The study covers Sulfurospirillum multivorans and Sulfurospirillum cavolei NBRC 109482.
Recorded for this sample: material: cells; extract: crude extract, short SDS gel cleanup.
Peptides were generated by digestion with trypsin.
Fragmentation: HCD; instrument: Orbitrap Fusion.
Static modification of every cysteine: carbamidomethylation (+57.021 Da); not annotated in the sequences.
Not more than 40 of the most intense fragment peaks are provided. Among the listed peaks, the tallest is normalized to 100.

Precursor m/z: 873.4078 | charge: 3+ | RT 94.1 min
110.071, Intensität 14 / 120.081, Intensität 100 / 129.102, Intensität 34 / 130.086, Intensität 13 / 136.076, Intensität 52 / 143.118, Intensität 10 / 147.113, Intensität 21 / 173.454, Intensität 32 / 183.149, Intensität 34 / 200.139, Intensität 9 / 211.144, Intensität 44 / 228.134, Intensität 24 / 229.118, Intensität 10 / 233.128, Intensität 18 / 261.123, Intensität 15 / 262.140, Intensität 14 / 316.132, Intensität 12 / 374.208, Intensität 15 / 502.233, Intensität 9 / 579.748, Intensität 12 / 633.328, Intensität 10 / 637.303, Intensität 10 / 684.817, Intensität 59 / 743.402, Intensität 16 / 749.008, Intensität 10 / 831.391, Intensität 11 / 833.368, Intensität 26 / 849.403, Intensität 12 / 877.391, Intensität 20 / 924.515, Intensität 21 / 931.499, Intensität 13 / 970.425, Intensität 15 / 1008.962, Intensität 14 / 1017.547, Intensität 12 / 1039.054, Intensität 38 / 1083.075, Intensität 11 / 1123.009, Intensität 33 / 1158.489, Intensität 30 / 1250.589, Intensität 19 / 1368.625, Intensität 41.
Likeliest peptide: LPYPMSWFLDPIGMHSSSYFDK
Assignment confidence: 0.90
Error: -0.2 ppm | Share of listed intensity explained: 72% | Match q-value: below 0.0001 | From protein: Capsule polysaccharide biosynthesis protein (SMUL_2545, A0AA86AQ25) | Protein positions: 144-165 | Observed mass: 2617.202 Da
Peak annotations:
imm(F)	120.081
y12++	684.817
imm(Y)	136.076
b2+	211.144
y12+	1368.625
y1-H2O+	129.102
a2+	183.149
y19++	1123.009
y10+	1158.489
y7+	833.368
y1+	147.113
b10+	1250.589
PY-CO internal	233.128
b3+	374.208
PY internal	261.123
y8+	970.425
y17++	1008.962
imm(H)	110.071
y2+	262.140
y1-NH3+	130.086
PMS internal	316.132
y10++	579.748
y19+++	749.008
LD internal	229.118